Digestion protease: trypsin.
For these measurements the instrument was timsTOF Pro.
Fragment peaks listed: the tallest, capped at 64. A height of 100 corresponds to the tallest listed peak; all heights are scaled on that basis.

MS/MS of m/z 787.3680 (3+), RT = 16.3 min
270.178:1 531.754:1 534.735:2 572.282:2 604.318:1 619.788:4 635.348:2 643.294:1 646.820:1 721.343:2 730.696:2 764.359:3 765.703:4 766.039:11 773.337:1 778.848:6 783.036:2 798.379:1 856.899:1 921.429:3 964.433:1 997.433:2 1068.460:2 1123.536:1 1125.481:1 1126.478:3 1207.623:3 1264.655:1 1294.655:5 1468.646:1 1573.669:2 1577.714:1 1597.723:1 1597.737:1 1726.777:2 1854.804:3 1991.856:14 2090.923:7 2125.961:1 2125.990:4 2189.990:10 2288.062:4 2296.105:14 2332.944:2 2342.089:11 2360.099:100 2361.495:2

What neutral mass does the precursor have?
2359.082 Da [(m/z − 1.00728) × 3].

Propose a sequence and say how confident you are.
1. AVVVHEKEDDLGM[+15.9949]GTDEESKR 0.99

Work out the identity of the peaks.
prec 2360.10 | y17 1991.86 | prec-CH4SO(3+) 766.04 | y19 2189.99 | y18 2090.92 | y11(2+) 619.79 | y19-CH4SO 2125.99 | y8 921.43 | y16 1854.80 | y9 1068.46 | b6 635.35 | y9(2+) 534.74 | b15 1597.74 | b16(2+) 856.90 | b3 270.18 | b12(2+) 646.82 | y10 1125.48

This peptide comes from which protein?
Extracellular superoxide dismutase [Cu-Zn] (A0A8C1RF48, Cyprinus carpio), residues 217 to 237 (not unique: other genes encoding it, 3).

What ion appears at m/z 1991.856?
m/z 1991.856, ion y17, the last 17 residues (HEKEDDLGMGTDEESKR), charge 1+.

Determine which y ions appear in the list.
y8, y9, y10, y11, y16, y17, y18 and y19.

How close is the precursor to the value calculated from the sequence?
Theory gives m/z 787.3727; the error is then -5.9 ppm.